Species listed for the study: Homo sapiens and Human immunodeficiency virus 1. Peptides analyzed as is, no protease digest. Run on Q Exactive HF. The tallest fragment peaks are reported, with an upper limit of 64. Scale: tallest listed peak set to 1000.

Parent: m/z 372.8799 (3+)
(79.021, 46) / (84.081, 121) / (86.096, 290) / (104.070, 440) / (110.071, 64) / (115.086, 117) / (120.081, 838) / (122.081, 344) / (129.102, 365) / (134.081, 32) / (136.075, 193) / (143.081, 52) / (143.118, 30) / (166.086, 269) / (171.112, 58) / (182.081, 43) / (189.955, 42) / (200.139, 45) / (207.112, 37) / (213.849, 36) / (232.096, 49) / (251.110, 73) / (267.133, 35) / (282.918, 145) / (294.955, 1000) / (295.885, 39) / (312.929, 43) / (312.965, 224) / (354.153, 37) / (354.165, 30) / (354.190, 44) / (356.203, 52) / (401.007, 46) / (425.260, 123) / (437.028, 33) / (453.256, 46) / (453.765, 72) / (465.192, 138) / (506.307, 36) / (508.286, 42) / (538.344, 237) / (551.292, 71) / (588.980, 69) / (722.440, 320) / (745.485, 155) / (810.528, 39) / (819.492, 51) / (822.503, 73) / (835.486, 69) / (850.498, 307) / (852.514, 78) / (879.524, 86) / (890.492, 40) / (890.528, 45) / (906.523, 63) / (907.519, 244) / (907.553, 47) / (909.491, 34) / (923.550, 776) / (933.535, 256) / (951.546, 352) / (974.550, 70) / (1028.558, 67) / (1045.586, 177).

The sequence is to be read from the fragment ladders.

Charge 3+ and m/z 372.8799 put the neutral mass of the precursor at 1115.618 Da.

y series, read from the C-terminus, starting from water plus a proton (19.018):
y1 166.086: +147.068 = F
y2 267.133: +101.047 = T
y4 551.292: +284.159 = a gap (could be Q + R, in either order)
y(n) 974.550: +423.258 = a gap, left open
y(n) 1045.586: +71.036 = A
The whole peptide (MH+) lies 71.04 above the last y ion, matching A

b-ion series, N-terminus onward, starting at 1.007 (a proton):
b2 143.081: +142.074 = maybe A + A
b4 356.203: +213.122 = a gap (could be G + R, or N + V, in either order)
b5 453.256: +97.053 = P
b7 722.440: +269.184 = a gap (could be L/I + R, in either order)
b8 850.498: +128.058 = Q
b9 951.546: +101.048 = T
Gap between the last b ion and the whole peptide (MH+, less water): 147.07 = F

From b 453.256, y 551.292 and the neutral mass: 113.08 = L/I
From b 722.440, y 551.292 and the neutral mass: 156.10 = R

Sequence with mass gaps: AA(213.122 Da)PLRQTF. L = Leu or Ile.

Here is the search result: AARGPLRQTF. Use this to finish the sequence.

213.122 Da is RG, whose residues add up to 213.123.
Calculated mass 1115.620 Da; observed 1115.618 Da.

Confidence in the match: very strong, 99%
Ions assigned:
86.096  immonium L/I
115.086  a2
120.081  immonium F
143.081  b2
166.086  y1
267.133  y2
356.203  b4
425.260  a5
453.256  b5
551.292  y4
722.440  b7
822.503  a8
850.498  b8
923.550  a9
933.535  b9-H2O
951.546  b9
974.550  y8
1028.558  y9-NH3
1045.586  y9